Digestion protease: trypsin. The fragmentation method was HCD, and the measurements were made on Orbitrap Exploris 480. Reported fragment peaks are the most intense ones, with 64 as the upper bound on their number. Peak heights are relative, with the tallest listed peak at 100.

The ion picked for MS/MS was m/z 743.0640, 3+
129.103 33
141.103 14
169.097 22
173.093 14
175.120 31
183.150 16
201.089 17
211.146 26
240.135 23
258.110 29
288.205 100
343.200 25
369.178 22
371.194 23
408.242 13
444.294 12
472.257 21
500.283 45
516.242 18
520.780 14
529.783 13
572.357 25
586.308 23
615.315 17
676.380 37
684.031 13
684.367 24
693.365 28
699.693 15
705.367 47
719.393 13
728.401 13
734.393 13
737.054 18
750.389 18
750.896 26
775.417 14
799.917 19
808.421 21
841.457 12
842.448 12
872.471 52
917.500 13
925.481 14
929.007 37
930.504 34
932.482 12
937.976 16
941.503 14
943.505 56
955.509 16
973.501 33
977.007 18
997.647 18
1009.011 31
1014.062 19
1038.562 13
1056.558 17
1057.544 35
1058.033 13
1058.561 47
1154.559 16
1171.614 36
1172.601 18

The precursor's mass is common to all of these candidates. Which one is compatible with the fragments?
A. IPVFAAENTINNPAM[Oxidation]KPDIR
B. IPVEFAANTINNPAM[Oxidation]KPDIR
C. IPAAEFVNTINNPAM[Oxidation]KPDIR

(C)

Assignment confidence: 99%
What each peak is:
ion	m/z
y1 +R	175.12
y2 +I	288.21
y4 +PD	500.28
y6 +M[Oxidation]K	775.42
y8++ +PA	472.26
y9 +N	1057.54
y10++ +N	586.31
y12++ +TI	693.37
y13++ +N	750.39
y14++ +V	799.92
y16++ +EF	937.98
y17++ +A	973.50
y18++ +A	1009.01
y19+++ +P	705.37
b2 +IP	211.15
b7	728.40
b8 +N	842.45
b9 +T	943.51
b10 +I	1056.56
y10-NH3	1154.56
y12-H2O++	684.37
y17-CH4SO++	941.50
b9-H2O	925.48
b10-H2O	1038.56
a2	183.15
p-H2O+++	737.05
internal PA-CO	141.10
internal PA	169.10
internal PAA	240.14
internal PAAE	369.18
internal PAAEFV	615.32
y13++ isotope	750.90
Likely co-fragmented peptide: AEGLIKDVETIQDDKQGVIR (3+), giving b2 201.09, b3 258.11, b4 371.19, y4 444.29, y5 572.36, y8 930.50, b9 955.51, y9 1058.56